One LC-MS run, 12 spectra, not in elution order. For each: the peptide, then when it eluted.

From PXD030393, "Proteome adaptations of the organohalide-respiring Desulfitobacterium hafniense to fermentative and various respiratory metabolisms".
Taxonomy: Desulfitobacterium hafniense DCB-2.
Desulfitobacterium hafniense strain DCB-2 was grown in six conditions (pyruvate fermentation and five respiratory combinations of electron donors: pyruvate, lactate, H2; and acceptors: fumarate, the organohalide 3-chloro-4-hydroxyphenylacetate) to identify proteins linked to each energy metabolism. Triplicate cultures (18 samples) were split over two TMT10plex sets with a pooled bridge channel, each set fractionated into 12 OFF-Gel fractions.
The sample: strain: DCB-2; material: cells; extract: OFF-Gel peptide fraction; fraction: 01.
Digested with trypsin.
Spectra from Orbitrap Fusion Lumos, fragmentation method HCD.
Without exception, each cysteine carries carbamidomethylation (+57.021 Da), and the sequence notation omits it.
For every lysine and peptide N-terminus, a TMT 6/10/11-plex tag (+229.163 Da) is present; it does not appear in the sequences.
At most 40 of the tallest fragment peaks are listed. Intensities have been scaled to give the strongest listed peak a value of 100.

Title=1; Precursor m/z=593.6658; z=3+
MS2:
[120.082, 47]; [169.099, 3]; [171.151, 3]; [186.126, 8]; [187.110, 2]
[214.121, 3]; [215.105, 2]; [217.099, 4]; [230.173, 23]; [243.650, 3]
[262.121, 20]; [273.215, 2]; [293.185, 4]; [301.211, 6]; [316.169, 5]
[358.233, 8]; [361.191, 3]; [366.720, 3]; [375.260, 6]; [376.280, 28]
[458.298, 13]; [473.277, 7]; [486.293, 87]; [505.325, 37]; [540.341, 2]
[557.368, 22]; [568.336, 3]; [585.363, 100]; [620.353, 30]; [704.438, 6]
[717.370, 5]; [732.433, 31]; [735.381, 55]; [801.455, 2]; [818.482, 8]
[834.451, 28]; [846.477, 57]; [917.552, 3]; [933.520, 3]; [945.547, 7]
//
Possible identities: {"AGQVFNVVDDEK": "99%"}
Identified fragments: 120.082: Imm-F | 186.126: int NV-28 | 187.110: int VD-28 | 214.121: int NV | 215.105: int VD | 230.173: intact tag | 262.121: int FN | 273.215: a1 | 301.211: b1 | 358.233: b2 | 361.191: int VFN | 376.280: y1 | 458.298: a3 | 486.293: b3 | 505.325: y2 | 557.368: a4 | 568.336: b4-17 | 585.363: b4 | 620.353: y3 | 704.438: a5 | 717.370: y4-18 | 732.433: b5 | 735.381: y4 | 818.482: a6 | 834.451: y5 | 846.477: b6 | 917.552: a7 | 933.520: y6 | 945.547: b7
tR = 88.0 min

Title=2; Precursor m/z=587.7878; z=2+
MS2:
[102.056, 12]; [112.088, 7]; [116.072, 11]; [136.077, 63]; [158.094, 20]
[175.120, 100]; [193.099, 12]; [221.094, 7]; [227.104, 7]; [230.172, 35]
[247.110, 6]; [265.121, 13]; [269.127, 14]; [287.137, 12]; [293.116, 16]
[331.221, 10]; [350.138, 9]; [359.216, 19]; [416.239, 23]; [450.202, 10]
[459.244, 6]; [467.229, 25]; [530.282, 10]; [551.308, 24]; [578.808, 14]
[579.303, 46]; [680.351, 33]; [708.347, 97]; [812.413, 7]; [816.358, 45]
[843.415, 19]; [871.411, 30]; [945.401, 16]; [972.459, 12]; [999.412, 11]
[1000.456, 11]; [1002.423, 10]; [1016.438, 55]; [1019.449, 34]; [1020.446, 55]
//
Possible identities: {"EGYEYER": "99%"}
Identified fragments: 102.056: Imm-E | 112.088: Imm-R-17 | 136.077: Imm-Y | 158.094: y1-17 | 175.120: y1 | 193.099: int GY-28 | 221.094: int GY | 230.172: intact tag | 265.121: int YE-28 | 287.137: y2-17 | 293.116: int YE | 331.221: a1 | 350.138: int GYE | 359.216: b1 | 416.239: b2 | 450.202: y3-17 | 467.229: y3 | 551.308: a3 | 579.303: b3 | 680.351: a4 | 708.347: b4 | 816.358: y6 | 843.415: a5 | 871.411: b5 | 972.459: a6 | 1000.456: b6
tR = 52.9 min

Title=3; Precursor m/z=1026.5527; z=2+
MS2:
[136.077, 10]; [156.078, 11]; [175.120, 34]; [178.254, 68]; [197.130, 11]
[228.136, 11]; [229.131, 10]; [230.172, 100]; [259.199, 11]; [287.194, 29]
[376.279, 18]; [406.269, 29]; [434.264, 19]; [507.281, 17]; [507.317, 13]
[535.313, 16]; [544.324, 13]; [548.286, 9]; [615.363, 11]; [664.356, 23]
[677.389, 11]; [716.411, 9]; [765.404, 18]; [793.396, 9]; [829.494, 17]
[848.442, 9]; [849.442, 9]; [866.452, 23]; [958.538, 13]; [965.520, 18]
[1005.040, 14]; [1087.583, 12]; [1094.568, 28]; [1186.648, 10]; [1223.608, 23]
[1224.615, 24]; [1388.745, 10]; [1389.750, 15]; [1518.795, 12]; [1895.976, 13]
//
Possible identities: {"GFTETTVEEITAAAGVAR": "99%"}
Identified fragments: 175.120: y1 | 228.136: int AGV | 229.131: y2-17 | 230.172: intact tag | 259.199: a1 | 287.194: b1 | 406.269: a2 | 434.264: b2 | 507.317: a3 | 535.313: b3 | 544.324: y6 | 615.363: y7 | 664.356: b4 | 716.411: y8 | 765.404: b5 | 829.494: y9 | 848.442: b6-18 | 849.442: b6-18 13C | 866.452: b6 | 958.538: y10 | 965.520: b7 | 1087.583: y11 | 1094.568: b8 | 1186.648: y12 | 1223.608: b9 | 1224.615: b9 13C | 1388.745: y14 | 1389.750: y14 13C
tR = 108.1 min

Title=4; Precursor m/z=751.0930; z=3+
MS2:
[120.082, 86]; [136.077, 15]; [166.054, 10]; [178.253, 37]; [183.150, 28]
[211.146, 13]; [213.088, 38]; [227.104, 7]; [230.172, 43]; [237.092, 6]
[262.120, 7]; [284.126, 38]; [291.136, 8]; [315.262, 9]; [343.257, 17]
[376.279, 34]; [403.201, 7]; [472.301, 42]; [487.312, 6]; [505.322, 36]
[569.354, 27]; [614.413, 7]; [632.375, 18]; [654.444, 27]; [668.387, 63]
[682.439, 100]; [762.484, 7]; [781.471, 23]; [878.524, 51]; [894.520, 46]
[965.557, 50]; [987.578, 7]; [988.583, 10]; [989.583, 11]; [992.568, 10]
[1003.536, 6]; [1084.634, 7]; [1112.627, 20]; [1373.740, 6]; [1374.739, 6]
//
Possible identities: {"IEPIPDAFFNPLYEK": "99%"}
Identified fragments: 120.082: Imm-F | 136.077: Imm-Y | 183.150: int PI-28 | 211.146: int PI | 213.088: int PD | 227.104: int EP | 230.172: intact tag | 262.120: int FN | 284.126: int PDA | 315.262: a1 | 343.257: b1 | 376.279: y1 | 472.301: b2 | 487.312: y2-18 | 505.322: y2 | 569.354: b3 | 654.444: a4 | 668.387: y3 | 682.439: b4 | 781.471: y4 | 878.524: y5 | 894.520: b6 | 965.557: b7 | 992.568: y6 | 1084.634: a8 | 1112.627: b8 | 1373.740: b10 | 1374.739: b10 13C
tR = 122.3 min

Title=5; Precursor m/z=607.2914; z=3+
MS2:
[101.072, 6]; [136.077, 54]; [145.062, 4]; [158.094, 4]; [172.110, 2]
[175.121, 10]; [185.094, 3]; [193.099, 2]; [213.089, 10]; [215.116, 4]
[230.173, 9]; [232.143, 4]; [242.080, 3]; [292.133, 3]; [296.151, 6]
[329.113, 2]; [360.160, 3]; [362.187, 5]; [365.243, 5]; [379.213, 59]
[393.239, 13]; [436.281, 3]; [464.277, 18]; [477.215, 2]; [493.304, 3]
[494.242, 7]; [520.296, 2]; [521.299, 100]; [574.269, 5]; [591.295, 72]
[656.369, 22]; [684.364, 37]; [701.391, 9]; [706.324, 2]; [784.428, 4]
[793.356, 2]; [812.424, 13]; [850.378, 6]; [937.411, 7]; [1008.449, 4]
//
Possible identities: {"YAGYQASGSDPDFGR": "99%"}
Identified fragments: 101.072: Imm-Q | 136.077: Imm-Y | 145.062: int SG | 158.094: y1-17 | 175.121: y1 | 185.094: int DP-28 | 213.089: int DP | 215.116: y2-17 | 230.173: intact tag | 232.143: y2 | 292.133: int YQ | 296.151: y5^2 | 360.160: int PDF | 362.187: y3-17 | 365.243: a1 | 379.213: y3 | 393.239: b1 | 436.281: a2 | 464.277: b2 | 477.215: y4-17 | 493.304: a3 | 494.242: y4 | 521.299: b3 | 574.269: y5-17 | 591.295: y5 | 656.369: a4 | 684.364: b4 | 706.324: y6 | 784.428: a5 | 793.356: y7 | 812.424: b5 | 850.378: y8 | 937.411: y9 | 1008.449: y10
tR = 70.5 min

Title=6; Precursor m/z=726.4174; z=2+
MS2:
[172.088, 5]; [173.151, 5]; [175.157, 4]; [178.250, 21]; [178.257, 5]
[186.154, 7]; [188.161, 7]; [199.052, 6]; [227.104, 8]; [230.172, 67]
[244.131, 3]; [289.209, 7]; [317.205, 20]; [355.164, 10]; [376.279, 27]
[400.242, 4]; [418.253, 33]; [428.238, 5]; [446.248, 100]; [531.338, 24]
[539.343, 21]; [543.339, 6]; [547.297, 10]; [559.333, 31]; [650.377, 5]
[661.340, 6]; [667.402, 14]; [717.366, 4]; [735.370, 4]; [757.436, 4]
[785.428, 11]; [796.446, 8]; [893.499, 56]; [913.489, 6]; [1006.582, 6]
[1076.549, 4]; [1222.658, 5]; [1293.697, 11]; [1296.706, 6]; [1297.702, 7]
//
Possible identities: {"SEIPEQYK": "99%"}
Identified fragments: 227.104: int PE | 230.172: intact tag | 289.209: a1 | 317.205: b1 | 355.164: int PEQ | 376.279: y1 | 418.253: a2 | 428.238: b2-18 | 446.248: b2 | 531.338: a3 | 539.343: y2 | 559.333: b3 | 650.377: y3-17 | 667.402: y3 | 757.436: a5 | 785.428: b5 | 796.446: y4 | 893.499: y5 | 913.489: b6 | 1006.582: y6 | 1076.549: b7
tR = 69.7 min

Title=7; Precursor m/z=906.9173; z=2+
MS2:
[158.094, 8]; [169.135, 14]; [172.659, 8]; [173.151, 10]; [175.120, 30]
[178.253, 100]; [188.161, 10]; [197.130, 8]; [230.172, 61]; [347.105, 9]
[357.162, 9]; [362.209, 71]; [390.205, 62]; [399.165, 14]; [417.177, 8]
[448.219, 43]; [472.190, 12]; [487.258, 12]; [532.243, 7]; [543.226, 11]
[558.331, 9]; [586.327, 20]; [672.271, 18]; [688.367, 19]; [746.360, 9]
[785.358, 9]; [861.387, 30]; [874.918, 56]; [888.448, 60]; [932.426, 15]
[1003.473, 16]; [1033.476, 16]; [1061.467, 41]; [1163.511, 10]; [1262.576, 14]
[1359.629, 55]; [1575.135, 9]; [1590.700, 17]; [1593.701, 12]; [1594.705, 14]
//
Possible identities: {"CPVCDAELTM[+15.9949]SER": "99%"}
Identified fragments: 158.094: y1-17 | 175.120: y1 | 230.172: intact tag | 347.105: int CDA | 357.162: int PVC | 362.209: a1 | 390.205: b1 | 472.190: int PVCD | 487.258: b2 | 543.226: int PVCDA | 558.331: a3 | 586.327: b3 | 672.271: int PVCDAE | 688.367: y6-64 | 746.360: b4 | 861.387: b5 | 874.918: prec-64^2 | 888.448: y8-64 | 932.426: b6 | 1003.473: y9-64 | 1033.476: a7 | 1061.467: b7 | 1163.511: y10-64 | 1262.576: y11-64 | 1359.629: y12-64
tR = 67.6 min

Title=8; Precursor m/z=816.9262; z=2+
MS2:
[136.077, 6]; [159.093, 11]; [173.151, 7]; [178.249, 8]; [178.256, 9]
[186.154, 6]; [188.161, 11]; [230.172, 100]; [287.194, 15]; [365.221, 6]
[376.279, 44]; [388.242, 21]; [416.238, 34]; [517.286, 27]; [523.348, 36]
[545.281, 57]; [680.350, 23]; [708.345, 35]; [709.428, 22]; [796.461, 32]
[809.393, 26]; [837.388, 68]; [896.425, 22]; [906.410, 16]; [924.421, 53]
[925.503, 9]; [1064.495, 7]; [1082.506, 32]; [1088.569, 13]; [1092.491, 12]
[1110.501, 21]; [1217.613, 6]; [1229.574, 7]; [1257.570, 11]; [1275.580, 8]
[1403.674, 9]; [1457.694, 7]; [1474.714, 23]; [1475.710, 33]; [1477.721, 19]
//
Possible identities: {"GEEYESWFK": "99%"}
Identified fragments: 136.077: Imm-Y | 159.093: Imm-W | 230.172: intact tag | 287.194: b1 | 376.279: y1 | 388.242: a2 | 416.238: b2 | 517.286: a3 | 523.348: y2 | 545.281: b3 | 680.350: a4 | 708.345: b4 | 709.428: y3 | 796.461: y4 | 809.393: a5 | 837.388: b5 | 896.425: a6 | 906.410: b6-18 | 924.421: b6 | 925.503: y5 | 1082.506: a7 | 1088.569: y6 | 1092.491: b7-18 | 1110.501: b7 | 1217.613: y7 | 1229.574: a8 | 1257.570: b8
tR = 93.2 min

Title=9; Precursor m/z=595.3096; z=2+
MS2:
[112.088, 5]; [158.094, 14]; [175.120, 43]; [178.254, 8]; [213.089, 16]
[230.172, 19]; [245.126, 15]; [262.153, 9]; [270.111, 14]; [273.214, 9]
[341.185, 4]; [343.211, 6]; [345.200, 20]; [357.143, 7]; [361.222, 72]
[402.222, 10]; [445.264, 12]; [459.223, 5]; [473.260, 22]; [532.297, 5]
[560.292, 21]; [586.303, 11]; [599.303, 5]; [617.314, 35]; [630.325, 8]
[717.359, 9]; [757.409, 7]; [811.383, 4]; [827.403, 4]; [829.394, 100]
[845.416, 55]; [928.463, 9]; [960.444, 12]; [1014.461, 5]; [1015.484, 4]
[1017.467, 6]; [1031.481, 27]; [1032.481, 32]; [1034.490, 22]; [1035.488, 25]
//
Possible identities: {"DGASGPDVSR": "99%"}
Identified fragments: 112.088: Imm-R-17 | 158.094: y1-17 | 175.120: y1 | 213.089: int PD | 230.172: intact tag | 245.126: y2-17 | 262.153: y2 | 270.111: int GPD | 343.211: y3-18 | 345.200: b1 | 357.143: int SGPD | 361.222: y3 | 402.222: b2 | 445.264: a3 | 459.223: y4-17 | 473.260: b3 | 532.297: a4 | 560.292: b4 | 586.303: prec-18^2 | 599.303: b5-18 | 617.314: b5 | 630.325: y6 | 717.359: y7 | 811.383: b7-18 | 827.403: y9-18 | 829.394: b7 | 845.416: y9 | 928.463: b8
tR = 45.9 min

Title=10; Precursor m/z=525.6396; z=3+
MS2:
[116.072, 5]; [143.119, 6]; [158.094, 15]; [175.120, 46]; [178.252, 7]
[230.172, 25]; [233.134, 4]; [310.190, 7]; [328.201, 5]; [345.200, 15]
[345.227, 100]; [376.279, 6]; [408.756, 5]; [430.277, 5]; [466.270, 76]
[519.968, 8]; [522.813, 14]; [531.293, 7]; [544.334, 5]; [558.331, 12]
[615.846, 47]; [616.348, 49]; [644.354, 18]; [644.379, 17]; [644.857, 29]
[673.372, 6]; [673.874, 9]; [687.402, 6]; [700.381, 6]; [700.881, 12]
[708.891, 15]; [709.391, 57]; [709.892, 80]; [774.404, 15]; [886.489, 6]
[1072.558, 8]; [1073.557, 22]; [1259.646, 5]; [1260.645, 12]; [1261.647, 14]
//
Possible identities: {"DKNDLADGLR": "99%"}
Identified fragments: 158.094: y1-17 | 175.120: y1 | 230.172: intact tag | 328.201: y3-17 | 345.200: b1 | 345.227: y3 | 408.756: b3^2 | 466.270: b4^2 | 519.968: prec-17^3 | 522.813: b5^2 | 531.293: y5 | 558.331: b6^2 | 615.846: b7^2 | 616.348: b7^2 13C | 644.354: b8^2 | 644.379: y6
tR = 68.0 min

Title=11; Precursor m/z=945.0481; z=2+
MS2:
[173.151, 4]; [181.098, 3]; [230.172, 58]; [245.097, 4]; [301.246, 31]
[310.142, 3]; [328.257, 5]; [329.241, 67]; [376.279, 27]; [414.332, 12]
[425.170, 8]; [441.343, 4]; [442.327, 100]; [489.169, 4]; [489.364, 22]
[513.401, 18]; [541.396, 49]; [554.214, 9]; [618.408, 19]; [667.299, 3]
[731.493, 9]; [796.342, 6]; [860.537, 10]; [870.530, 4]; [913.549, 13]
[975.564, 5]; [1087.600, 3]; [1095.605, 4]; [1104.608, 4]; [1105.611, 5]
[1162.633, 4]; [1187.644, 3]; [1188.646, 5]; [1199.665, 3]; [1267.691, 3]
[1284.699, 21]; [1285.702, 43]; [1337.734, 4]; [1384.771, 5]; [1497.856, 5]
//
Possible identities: {"VLVPM[+15.9949]EDEIEIK": "99%"}
Identified fragments: 230.172: intact tag | 245.097: int PM[+15.9949] | 301.246: a1 | 329.241: b1 | 376.279: y1 | 414.332: a2 | 442.327: b2 | 489.169: int PM[+15.9949]ED | 489.364: y2 | 513.401: a3 | 541.396: b3 | 618.408: y3 | 731.493: y4 | 860.537: y5 | 975.564: y6 | 1104.608: y7 | 1105.611: y7 13C | 1187.644: y8-64 | 1188.646: y8-64 13C | 1284.699: y9-64
tR = 98.8 min

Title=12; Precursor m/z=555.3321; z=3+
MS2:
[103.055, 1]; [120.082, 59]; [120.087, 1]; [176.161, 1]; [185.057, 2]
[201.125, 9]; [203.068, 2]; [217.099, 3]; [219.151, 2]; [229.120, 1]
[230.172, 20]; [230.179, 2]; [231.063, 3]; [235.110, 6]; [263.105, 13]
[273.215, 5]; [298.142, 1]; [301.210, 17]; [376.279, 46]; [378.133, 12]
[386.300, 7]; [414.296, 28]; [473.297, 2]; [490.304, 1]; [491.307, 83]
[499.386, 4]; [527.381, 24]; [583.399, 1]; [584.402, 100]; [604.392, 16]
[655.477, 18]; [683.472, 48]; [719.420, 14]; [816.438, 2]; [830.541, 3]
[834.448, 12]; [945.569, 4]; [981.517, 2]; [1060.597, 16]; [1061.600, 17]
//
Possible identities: {"ALLGVFDDIDK": "99%"}
Identified fragments: 120.082: Imm-F | 201.125: int DI-28 | 203.068: int DD-28 | 229.120: int DI | 230.172: intact tag | 231.063: int DD | 235.110: int FD-28 | 263.105: int FD | 273.215: a1 | 301.210: b1 | 376.279: y1 | 378.133: int FDD | 386.300: a2 | 414.296: b2 | 473.297: y2-18 | 491.307: y2 | 499.386: a3 | 527.381: b3 | 584.402: b4 | 604.392: y3 | 655.477: a5 | 683.472: b5 | 719.420: y4 | 816.438: y5-18 | 830.541: b6 | 834.448: y5 | 945.569: b7 | 981.517: y6 | 1060.597: b8 | 1061.600: b8 13C
tR = 116.0 min